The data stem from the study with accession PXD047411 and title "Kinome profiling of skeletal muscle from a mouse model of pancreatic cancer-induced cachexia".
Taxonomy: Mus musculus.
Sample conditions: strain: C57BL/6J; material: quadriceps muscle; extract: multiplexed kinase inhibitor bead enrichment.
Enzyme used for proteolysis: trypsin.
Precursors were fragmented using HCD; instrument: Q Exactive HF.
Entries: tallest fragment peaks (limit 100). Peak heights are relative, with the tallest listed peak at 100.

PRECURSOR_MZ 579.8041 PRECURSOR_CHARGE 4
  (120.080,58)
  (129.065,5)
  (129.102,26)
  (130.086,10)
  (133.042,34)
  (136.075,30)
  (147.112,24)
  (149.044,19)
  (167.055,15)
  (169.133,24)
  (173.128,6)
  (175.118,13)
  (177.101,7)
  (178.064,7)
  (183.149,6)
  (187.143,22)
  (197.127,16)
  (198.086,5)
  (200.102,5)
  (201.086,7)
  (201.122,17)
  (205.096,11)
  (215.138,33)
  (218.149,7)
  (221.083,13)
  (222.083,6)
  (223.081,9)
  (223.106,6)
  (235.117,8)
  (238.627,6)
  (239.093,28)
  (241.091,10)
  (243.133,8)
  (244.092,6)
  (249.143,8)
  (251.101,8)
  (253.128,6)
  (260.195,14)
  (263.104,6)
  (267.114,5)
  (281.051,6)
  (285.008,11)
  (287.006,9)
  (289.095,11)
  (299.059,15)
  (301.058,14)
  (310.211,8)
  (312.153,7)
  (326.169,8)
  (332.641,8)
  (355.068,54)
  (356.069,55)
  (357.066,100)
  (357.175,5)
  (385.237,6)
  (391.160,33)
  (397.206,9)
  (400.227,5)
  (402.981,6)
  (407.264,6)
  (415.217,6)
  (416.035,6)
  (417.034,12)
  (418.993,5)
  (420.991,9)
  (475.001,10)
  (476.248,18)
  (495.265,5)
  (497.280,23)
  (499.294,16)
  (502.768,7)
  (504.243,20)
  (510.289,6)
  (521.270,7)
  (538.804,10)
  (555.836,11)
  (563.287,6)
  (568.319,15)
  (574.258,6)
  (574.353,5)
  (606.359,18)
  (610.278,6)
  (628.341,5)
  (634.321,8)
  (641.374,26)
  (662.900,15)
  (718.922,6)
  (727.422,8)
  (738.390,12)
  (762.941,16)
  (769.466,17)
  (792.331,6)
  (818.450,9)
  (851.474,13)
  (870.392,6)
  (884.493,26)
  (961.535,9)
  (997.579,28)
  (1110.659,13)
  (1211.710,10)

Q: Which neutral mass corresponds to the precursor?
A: From (m/z − 1.00728) × 4 we get 2315.187 Da.

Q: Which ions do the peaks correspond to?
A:
y1: 147.112
y2: 260.195
y3: 407.264
y5: 641.374
y6: 769.466
y6^2: 385.237
y7: 884.493
y8: 997.579
y8^2: 499.294
y9: 1110.659
y9^2: 555.836
y10: 1211.710
y10^2: 606.359
y11^2: 662.900
y12^2: 727.422
y13^2: 762.941
b2: 205.096
b4: 391.160
b5: 504.243
b7: 792.331
y1-H2O: 129.102
y1-NH3: 130.086
y14-NH3^2: 818.450
a2: 177.101
a5: 476.248
GAD internal: 244.092
GADI internal: 357.175
AELT internal: 415.217
immonium F: 120.080
immonium C(cam): 133.042

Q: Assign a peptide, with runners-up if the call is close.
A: FGADIC(+57.02)QAELTIIDKPHFIK (near certain, 99%)

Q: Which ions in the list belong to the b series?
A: b2, b4, b5 and b7.

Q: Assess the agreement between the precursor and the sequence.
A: We calculate m/z 579.8069, so the error is -4.8 ppm.

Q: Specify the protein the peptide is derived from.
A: Titin (Ttn, A2ASS6), residues 4517 to 4536.